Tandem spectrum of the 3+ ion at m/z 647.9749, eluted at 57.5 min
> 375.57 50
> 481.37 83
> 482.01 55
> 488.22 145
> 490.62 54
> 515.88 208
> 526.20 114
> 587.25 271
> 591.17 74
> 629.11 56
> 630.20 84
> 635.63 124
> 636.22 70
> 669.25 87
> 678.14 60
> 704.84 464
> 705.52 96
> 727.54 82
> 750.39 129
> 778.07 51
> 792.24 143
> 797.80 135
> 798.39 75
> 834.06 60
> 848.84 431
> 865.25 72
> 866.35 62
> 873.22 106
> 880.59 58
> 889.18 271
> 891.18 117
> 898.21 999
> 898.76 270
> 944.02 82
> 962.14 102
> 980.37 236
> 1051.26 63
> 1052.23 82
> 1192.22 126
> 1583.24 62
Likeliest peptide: EFAWEDLADDYVELVK, 0.99
Modified residues: none
Elemental formula: C90H128N18O30
Monoisotopic mass: 1940.9044 Da
Mass error: -0.8 ppm
Explained intensity: 73%
Bond coverage: 12 of 15
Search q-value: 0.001
Protein match: Valine--tRNA ligase (valS, Q9HMG9)
Residues: 641-656
Assignments:
375.57  y6^2
488.22  y4
490.62  y8^2
526.20  y9^2
587.25  y5
669.25  b11-H2O^2
678.14  b11^2
704.84  y12^2
727.54  b12^2
750.39  y6
778.07  b6
792.24  b13^2
797.80  y13^2
848.84  b14^2
865.25  y7
873.22  b7-H2O
889.18  b15-H2O^2
891.18  b7
898.21  b15^2
962.14  b8
980.37  y8
1051.26  y9
1192.22  b10

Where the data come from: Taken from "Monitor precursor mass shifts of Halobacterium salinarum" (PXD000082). Species in the dataset: Halobacterium salinarum and Homo sapiens. Enzyme used for proteolysis: trypsin. Fragmentation: CID; instrument: LTQ Orbitrap. Expect fragment mass errors of up to 0.5 m/z.